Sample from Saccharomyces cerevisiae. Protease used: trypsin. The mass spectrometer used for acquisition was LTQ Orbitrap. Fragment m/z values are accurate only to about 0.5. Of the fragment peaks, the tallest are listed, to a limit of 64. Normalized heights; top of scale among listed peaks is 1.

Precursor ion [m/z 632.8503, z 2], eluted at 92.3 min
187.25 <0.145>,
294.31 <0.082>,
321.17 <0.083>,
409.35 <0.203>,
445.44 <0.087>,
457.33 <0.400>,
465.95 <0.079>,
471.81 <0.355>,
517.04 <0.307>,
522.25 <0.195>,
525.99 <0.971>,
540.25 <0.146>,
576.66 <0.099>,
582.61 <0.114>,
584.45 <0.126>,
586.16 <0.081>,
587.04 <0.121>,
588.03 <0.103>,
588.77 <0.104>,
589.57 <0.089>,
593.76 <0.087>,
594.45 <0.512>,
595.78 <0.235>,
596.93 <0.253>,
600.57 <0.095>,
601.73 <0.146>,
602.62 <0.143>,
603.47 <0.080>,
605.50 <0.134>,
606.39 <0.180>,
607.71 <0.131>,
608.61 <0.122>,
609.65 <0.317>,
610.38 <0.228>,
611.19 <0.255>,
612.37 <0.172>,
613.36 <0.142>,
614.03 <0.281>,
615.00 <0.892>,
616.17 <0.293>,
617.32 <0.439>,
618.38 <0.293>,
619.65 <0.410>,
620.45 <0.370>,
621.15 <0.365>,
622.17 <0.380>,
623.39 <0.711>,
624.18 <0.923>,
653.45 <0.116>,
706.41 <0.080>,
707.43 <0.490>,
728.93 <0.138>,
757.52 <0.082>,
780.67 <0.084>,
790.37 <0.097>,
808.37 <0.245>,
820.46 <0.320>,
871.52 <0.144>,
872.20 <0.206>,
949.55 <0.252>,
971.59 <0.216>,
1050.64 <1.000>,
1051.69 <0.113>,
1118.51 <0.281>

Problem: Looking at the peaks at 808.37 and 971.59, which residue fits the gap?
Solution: The peaks are 163.22 apart, matching tyrosine (Y) with residue mass 163.06.

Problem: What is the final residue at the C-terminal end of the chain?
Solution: Residue: lysine (K).

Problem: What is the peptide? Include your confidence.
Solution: TLTEILHYFK
Match probability: 99%

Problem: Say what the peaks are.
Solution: 187.25 a(2); 294.31 y(2); 445.44 b(4); 457.33 y(3); 525.99 y(8)++; 540.25 b(5)-H2O; 582.61 y(9)++; 594.45 y(4); 624.18 parent-H2O++; 653.45 b(6)-H2O; 707.43 y(5); 790.37 b(7)-H2O; 808.37 b(7); 820.46 y(6); 949.55 y(7); 971.59 b(8); 1050.64 y(8); 1051.69 y(8) M+1; 1118.51 b(9)

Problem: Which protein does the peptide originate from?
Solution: Ribosome quality control complex subunit 2 (RQC2, Q12532), residues 966 to 975.

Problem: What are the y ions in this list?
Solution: y2, y3, y4, y5, y6, y7, y8 and y9.

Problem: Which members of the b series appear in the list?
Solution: b4, b7, b8 and b9.